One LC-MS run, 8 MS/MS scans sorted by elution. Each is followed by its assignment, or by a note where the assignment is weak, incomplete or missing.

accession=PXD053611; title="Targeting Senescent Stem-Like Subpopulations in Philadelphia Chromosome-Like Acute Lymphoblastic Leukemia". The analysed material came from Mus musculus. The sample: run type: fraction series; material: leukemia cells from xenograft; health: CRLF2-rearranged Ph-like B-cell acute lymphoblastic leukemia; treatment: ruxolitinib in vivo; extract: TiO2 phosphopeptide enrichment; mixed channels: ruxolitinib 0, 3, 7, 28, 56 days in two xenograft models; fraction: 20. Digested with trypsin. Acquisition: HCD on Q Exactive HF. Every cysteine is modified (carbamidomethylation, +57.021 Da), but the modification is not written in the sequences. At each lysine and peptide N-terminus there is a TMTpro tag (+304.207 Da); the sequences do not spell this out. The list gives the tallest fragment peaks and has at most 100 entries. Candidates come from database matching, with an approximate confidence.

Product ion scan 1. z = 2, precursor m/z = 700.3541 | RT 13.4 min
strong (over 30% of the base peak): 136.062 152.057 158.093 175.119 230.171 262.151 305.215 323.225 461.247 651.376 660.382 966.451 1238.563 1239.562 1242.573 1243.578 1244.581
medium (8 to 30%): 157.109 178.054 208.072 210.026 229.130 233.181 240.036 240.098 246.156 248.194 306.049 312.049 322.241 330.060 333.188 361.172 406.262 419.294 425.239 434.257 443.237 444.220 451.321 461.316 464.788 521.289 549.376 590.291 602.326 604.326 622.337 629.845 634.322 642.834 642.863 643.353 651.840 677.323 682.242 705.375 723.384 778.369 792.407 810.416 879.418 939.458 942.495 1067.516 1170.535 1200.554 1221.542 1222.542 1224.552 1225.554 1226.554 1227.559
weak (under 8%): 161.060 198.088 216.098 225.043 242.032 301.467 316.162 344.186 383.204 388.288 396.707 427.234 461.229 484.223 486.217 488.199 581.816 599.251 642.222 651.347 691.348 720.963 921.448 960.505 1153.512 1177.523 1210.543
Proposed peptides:
- ESTTSEQSAR, probability 99%
Intensity explained: 27% | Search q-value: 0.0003 | Residues whose order the peaks leave open: none
Labelled peaks: y1-H2O at 157.109 | y1-NH3 at 158.093 | y1 at 175.119 | y2-NH3 at 229.130 | y2 at 246.156 | whole tag at 305.215 | y3-NH3 at 316.162 | y3 at 333.188 | a1 at 406.262 | b1 at 434.257 | y4-H2O at 443.237 | y4-NH3 at 444.220 | y4 at 461.247 | b2 at 521.289 | y5 at 590.291 | b3-H2O at 604.326 | b3 at 622.337 | y6 at 677.323 | p-H2O++ at 691.348 | b4-H2O at 705.375 | b4 at 723.384 | y7 at 778.369 | b5-H2O at 792.407 | b5 at 810.416 | y8 at 879.418 | b6-H2O at 921.448 | b6 at 939.458 | y9 at 966.451 | b7 at 1067.516

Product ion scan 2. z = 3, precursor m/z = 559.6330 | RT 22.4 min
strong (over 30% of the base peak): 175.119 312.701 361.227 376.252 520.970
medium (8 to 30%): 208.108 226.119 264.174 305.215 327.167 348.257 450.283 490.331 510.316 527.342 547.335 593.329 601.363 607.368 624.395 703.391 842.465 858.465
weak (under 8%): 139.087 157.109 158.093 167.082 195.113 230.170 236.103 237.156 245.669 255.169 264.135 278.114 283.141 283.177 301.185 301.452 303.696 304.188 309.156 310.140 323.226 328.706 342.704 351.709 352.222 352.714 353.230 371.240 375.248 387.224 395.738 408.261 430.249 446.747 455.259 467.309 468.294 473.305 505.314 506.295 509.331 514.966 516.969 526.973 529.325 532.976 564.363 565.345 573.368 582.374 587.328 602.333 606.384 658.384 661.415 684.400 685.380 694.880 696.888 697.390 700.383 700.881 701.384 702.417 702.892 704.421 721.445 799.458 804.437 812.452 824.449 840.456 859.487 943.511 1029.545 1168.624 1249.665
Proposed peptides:
- APQTSS[Phospho]PPPVRR, probability 98%
Intensity explained: 61% | Residues whose order the peaks leave open: S5-S6, P9-R11
Labelled peaks: y1-H2O at 157.109 | y1-NH3 at 158.093 | y1 at 175.119 | internal PP at 195.113 | internal PQ at 226.119 | y4++ at 264.174 | y5-NH3++ at 304.188 | whole tag at 305.215 | internal PQT-H2O at 309.156 | y5++ at 312.701 | internal PQT at 327.167 | a1 at 348.257 | y6-NH3++ at 352.714 | internal PVR at 353.230 | y6++ at 361.227 | b1 at 376.252 | y7-H3PO4++ at 395.738 | internal PPVR at 450.283 | b2 at 473.305 | y4-H2O at 509.331 | y4-NH3 at 510.316 | p-H3PO4+++ at 526.973 | y4 at 527.342 | internal PPPVR at 547.335 | a3 at 573.368 | b3 at 601.363 | y11-H3PO4++ at 602.333 | y5-NH3 at 607.368 | y5 at 624.395 | b4-H2O at 684.400 | b4-NH3 at 685.380 | b4 at 702.417 | y6-NH3 at 704.421 | y6 at 721.445 | b6-H3PO4 at 858.465

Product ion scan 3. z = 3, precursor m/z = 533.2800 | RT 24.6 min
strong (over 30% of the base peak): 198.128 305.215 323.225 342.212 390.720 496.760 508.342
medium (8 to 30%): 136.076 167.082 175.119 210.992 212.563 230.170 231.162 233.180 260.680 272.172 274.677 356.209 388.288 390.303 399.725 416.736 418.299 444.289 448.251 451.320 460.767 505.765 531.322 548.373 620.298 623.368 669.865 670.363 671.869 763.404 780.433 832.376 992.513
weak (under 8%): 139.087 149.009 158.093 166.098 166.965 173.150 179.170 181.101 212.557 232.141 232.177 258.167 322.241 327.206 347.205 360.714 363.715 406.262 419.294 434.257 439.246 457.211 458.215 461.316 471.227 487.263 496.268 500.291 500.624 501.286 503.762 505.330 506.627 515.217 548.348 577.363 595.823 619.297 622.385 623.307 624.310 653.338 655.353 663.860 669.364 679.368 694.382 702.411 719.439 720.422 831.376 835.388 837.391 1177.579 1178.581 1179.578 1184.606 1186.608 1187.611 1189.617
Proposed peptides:
- RSYS[Phospho]PDGK, probability 99%
Intensity explained: 39% | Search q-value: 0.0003 | Residues whose order the peaks leave open: none
Labelled peaks: immonium Y at 136.076 | b1++ at 231.162 | b2++ at 274.677 | whole tag at 305.215 | b3-H2O++ at 347.205 | b3++ at 356.209 | y4++ at 360.714 | b4-H3PO4++ at 390.720 | b5-H3PO4++ at 439.246 | y1 at 451.320 | b1 at 461.316 | b6-H3PO4++ at 496.760 | p-H3PO4+++ at 500.624 | y2 at 508.342 | b2-NH3 at 531.322 | b2 at 548.348 | y3 at 623.368 | b3-NH3 at 694.382 | y4-H2O at 702.411 | y4 at 720.422 | b4-H3PO4 at 780.433 | b6-H3PO4 at 992.513

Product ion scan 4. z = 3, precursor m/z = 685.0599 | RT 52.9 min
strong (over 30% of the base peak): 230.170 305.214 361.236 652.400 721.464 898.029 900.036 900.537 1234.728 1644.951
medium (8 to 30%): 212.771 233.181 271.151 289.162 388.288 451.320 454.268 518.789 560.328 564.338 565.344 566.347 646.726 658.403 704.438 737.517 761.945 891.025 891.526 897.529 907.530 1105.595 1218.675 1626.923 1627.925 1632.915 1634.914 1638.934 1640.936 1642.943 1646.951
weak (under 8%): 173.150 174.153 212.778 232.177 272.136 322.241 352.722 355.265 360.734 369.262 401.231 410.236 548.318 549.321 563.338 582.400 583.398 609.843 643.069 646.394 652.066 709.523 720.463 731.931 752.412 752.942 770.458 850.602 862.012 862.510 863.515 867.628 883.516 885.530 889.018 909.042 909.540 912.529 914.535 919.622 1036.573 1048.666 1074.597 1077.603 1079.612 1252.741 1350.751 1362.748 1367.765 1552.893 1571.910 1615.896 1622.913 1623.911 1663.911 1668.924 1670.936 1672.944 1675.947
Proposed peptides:
- KLS[Phospho]EADNRK, probability 99%
Intensity explained: 37% | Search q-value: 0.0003 | Residues whose order the peaks leave open: A5-D6, N7-R8
Labelled peaks: whole tag at 305.214 | y3-NH3++ at 352.722 | y3++ at 361.236 | b1++ at 369.262 | y4-NH3++ at 410.236 | y1 at 451.320 | y5++ at 454.268 | y6++ at 518.789 | y8-H3PO4++ at 609.843 | p-H3PO4+++ at 652.400 | y3-NH3 at 704.438 | a1 at 709.523 | y3 at 721.464 | b1 at 737.517 | b8-H3PO4++ at 752.942 | b2 at 850.602 | y5 at 907.530 | b3-H3PO4 at 919.622 | y6 at 1036.573 | b4-H3PO4 at 1048.666 | y7-H3PO4 at 1105.595 | y8-H3PO4 at 1218.675 | b6-H3PO4 at 1234.728

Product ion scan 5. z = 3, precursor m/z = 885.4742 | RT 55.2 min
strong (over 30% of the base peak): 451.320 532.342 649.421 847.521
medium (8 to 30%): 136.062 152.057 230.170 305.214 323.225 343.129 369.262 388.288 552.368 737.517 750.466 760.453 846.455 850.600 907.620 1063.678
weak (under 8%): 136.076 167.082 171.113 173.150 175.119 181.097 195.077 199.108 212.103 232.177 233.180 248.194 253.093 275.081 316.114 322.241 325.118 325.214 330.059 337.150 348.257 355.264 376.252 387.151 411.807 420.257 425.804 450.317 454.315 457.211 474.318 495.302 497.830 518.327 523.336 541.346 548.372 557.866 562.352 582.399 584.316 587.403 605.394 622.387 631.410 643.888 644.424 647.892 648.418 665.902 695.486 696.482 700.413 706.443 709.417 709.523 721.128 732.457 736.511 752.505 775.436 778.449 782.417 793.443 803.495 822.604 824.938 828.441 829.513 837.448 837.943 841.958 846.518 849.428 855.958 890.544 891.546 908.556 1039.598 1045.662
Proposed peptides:
- KLGSS[Phospho]PTSSCNPTPTK, probability 80%
- KLGSSPTSS[Phospho]CNPTPTK, probability 10%
- KLGSSPTS[Phospho]SCNPTPTK, probability 5%
Labelled peaks for the leading candidate: internal LG at 171.113 | internal PT-H2O at 181.097 | internal PT at 199.108 | internal NP at 212.103 | internal CN at 275.081 | whole tag at 305.214 | y3++ at 325.214 | b1++ at 369.262 | b2++ at 425.804 | y1 at 451.320 | b3++ at 454.315 | b4++ at 497.830 | b5-H3PO4++ at 532.342 | y2 at 552.368 | y3-H2O at 631.410 | y3 at 649.421 | a1 at 709.523 | y4-H2O at 732.457 | b1 at 737.517 | y4 at 750.466 | a2 at 822.604 | y5-H2O at 829.513 | y5 at 847.521 | b2 at 850.600 | b3 at 907.620 | b5-H3PO4 at 1063.678

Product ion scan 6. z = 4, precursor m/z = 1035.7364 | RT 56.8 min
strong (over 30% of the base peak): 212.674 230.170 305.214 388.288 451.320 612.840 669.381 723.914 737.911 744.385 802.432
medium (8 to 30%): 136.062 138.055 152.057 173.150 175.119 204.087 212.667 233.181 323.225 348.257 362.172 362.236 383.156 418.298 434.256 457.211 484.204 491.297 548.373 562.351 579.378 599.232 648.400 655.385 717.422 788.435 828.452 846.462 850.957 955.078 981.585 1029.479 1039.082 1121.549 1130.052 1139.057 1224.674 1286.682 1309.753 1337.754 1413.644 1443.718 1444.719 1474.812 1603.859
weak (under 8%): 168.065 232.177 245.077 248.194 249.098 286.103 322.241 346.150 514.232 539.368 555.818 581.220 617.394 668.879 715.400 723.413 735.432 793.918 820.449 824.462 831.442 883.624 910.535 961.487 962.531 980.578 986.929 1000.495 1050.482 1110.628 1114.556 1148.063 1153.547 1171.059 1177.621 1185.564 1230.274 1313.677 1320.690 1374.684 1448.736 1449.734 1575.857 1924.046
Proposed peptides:
- EKDENLHEPPSSDDM[Oxidation]KS[Phospho]DDESS[Phospho]QK, probability 30%
- EKDENLHEPPSS[Phospho]DDM[Oxidation]KSDDESS[Phospho]QK, probability 25%
- EKDENLHEPPS[Phospho]SDDM[Oxidation]KSDDESS[Phospho]QK, probability 25%
- other, probability 20%
Labelled peaks for the leading candidate: whole tag at 305.214 | b1 at 434.256 | y1 at 451.320 | internal PPSSD at 484.204 | b3++ at 491.297 | b4++ at 555.818 | y2-NH3 at 562.351 | y2 at 579.378 | internal PPSSDD at 599.232 | b5++ at 612.840 | y3-H3PO4 at 648.400 | b6++ at 669.381 | y4-H3PO4 at 735.432 | b7++ at 737.911 | b8-NH3++ at 793.918 | b8++ at 802.432 | b9++ at 850.957 | b3 at 981.585 | b4 at 1110.628 | b5 at 1224.674 | a6 at 1309.753 | b6 at 1337.754 | b7 at 1474.812 | a8 at 1575.857 | b8 at 1603.859

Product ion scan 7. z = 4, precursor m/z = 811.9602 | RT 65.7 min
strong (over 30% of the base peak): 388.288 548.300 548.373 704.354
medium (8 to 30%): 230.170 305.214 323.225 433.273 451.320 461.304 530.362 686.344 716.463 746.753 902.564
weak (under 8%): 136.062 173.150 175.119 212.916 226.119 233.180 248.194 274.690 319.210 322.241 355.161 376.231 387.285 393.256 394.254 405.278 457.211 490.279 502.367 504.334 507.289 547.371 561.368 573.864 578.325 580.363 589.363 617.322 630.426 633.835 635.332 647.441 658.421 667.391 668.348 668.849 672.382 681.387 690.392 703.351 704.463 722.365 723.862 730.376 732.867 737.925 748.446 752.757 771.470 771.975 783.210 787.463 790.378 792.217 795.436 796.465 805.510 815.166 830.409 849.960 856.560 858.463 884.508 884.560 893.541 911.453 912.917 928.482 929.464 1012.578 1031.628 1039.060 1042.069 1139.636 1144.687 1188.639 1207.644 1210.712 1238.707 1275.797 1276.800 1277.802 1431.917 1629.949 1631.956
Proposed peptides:
- QDSS[Phospho]PQKPQEPKPTGVPK, probability 98%
Intensity explained: 56% | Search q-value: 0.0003 | Residues whose order the peaks leave open: P5-K7, P8-E10, P11-K12
Labelled peaks: internal PQ at 226.119 | y2++ at 274.690 | whole tag at 305.214 | internal PQE at 355.161 | y5-H2O++ at 394.254 | a1 at 405.278 | b1 at 433.273 | y1 at 451.320 | y2-H2O at 530.362 | b2 at 548.300 | y2 at 548.373 | internal QK at 561.368 | b3-H2O at 617.322 | b3 at 635.332 | y3 at 647.441 | internal PQK at 658.421 | b7-H3PO4++ at 681.387 | b4-H3PO4 at 704.354 | y4 at 704.463 | y8++ at 716.463 | b7++ at 730.376 | y9-H2O++ at 771.975 | p-H3PO4++++ at 787.463 | y5 at 805.510 | y14+++ at 815.166 | b10-H3PO4++ at 858.463 | y6-H2O at 884.560 | y11++ at 893.541 | y6 at 902.564 | b6-H3PO4 at 929.464 | internal PQKPQE at 1012.578 | y8 at 1431.917

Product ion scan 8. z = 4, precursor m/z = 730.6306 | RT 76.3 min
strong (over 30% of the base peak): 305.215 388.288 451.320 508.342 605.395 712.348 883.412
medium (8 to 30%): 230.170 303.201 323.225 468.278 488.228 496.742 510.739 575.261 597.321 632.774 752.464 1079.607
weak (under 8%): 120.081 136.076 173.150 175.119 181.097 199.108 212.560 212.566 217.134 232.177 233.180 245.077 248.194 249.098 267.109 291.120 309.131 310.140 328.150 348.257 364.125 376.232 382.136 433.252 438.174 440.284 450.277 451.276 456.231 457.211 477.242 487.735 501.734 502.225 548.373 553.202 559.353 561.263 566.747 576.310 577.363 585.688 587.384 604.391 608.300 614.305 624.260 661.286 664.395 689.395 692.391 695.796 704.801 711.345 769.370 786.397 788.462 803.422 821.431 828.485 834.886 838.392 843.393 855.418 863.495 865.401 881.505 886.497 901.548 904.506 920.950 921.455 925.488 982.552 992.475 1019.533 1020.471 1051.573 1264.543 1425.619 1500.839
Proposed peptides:
- YEDGNHEDGSKPTEFPGK, probability 99%
Intensity explained: 69% | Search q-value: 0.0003 | Residues whose order the peaks leave open: none
Labelled peaks: immonium F at 120.081 | immonium Y at 136.076 | internal PT-H2O at 181.097 | internal PT at 199.108 | internal ED at 245.077 | internal HE-H2O at 249.098 | internal HE at 267.109 | y3++ at 303.201 | whole tag at 305.215 | internal GNH at 309.131 | internal PTE-H2O at 310.140 | internal PTE at 328.150 | internal HED-H2O at 364.125 | internal HED at 382.136 | internal GNHE at 438.174 | a1 at 440.284 | y1 at 451.320 | b1 at 468.278 | b6-H2O++ at 501.734 | b6-NH3++ at 502.225 | y2 at 508.342 | b6++ at 510.739 | internal GSK-H2O at 559.353 | b7-NH3++ at 566.747 | b7++ at 575.261 | internal GSK at 577.363 | y3-H2O at 587.384 | b2 at 597.321 | y3 at 605.395 | b11+++ at 614.305 | b8-NH3++ at 624.260 | b8++ at 632.774 | b9++ at 661.286 | internal DGSK at 692.391 | b10-H2O++ at 695.796 | b10++ at 704.801 | b3 at 712.348 | y4 at 752.464 | b4 at 769.370 | y10++ at 828.485 | a5 at 855.418 | y5-H2O at 863.495 | b5-H2O at 865.401 | y5 at 881.505 | b5 at 883.412 | b11++ at 920.950 | b11++ isotope at 921.455 | y6 at 982.552 | a6 at 992.475 | b6 at 1020.471 | y7 at 1079.607 | b8 at 1264.543